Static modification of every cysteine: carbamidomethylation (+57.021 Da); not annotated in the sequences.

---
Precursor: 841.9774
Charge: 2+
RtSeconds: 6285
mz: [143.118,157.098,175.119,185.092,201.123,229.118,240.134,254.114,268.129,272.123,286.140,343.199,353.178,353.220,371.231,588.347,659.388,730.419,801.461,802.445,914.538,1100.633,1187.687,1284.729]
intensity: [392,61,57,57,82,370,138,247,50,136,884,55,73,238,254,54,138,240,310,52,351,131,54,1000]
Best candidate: LDGIPSSVLAAALTQAR
Conf.: confident
Molecular formula: C73H127N21O24 | Share of listed intensity explained: 84% | Bonds covered: 11 of 16 | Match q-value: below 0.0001 | Neutral mass: 1681.940 Da | Order taken from the database: L1-D2, S7-V8, L13-A16
Interpreted peaks: int. PS-28 157.098, y1 175.119, int. PS 185.092, a2 201.123, b2 229.118, int. PSS-18 254.114, b3-18 268.129, int. PSS 272.123, b3 286.140, int. LTQ 343.199, int. SVLA 371.231, y5 588.347, y6 659.388, y7 730.419, y8 801.461, y9 914.538, y11 1100.633, y12 1187.687, y13 1284.729

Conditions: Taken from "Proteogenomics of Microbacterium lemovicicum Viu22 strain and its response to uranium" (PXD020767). Species: Microbacterium sp. LEw-1055. Conditions of this sample: strain: Viu22. Proteins were proteolysed with trypsin. Instrument = Q Exactive HF.